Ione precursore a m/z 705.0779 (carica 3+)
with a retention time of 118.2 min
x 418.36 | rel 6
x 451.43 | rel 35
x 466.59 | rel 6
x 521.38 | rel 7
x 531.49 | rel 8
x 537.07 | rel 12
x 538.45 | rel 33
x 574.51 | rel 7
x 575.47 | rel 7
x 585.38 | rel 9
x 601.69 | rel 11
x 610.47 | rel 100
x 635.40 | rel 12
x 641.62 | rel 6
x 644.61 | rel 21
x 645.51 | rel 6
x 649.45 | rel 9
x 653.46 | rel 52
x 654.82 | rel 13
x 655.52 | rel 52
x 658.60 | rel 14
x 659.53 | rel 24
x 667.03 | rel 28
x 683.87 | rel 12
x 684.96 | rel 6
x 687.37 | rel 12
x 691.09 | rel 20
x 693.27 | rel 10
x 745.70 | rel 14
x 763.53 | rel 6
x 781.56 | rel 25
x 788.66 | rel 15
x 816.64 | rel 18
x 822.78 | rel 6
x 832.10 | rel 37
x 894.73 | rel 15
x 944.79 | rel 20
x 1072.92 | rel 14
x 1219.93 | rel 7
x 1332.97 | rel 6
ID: (tmtpro)-LLLTAQQM(ox)LQDSK(tmtpro) - 99%
Modifications: a TMTpro tag on the N-terminus, oxidation on M8 and a TMTpro tag on K13
Molecular formula: C80[13C]14H163N19[15N]4O28S
Monoisotopic mass: 2112.2110 Da
Precursor error: +0.4 ppm
Matched intensity: 72%
Bond coverage: 12 of 12
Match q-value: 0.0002
From protein: Serine/threonine-protein kinase N1 (PKN1, Q16512)
Position in protein: 162-174
Observed mass: 2112.212 Da
Residues the ladder does not order: none
Peak assignments:
b1	418.36
y1	451.43
b2	531.49
b7 2+	537.07
y2	538.45
y7 2+	585.38
b8-H2O 2+	601.69
b8 2+	610.47
y3-H2O	635.40
b3	644.61
b3 isotope	645.51
y8 2+	649.45
y3	653.46
b9 2+	667.03
b4	745.70
y4-H2O	763.53
y4	781.56
b11 2+ or a5	788.66
b5	816.64
b12 2+	832.10
y5	894.73
b6	944.79
b7	1072.92
b8	1219.93
b9	1332.97

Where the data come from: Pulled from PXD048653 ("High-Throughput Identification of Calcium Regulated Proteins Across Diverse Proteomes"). Organism(s): Homo sapiens. Sample conditions: strain: HEK293T; material: cell lysate, soluble fraction after heating; treatment: thermal gradient 42-62 °C (PISA). The digest was prepared with trypsin. Run on Orbitrap Eclipse, fragmented with CID. Low-resolution MS/MS; allow 0.5 m/z on fragment masses.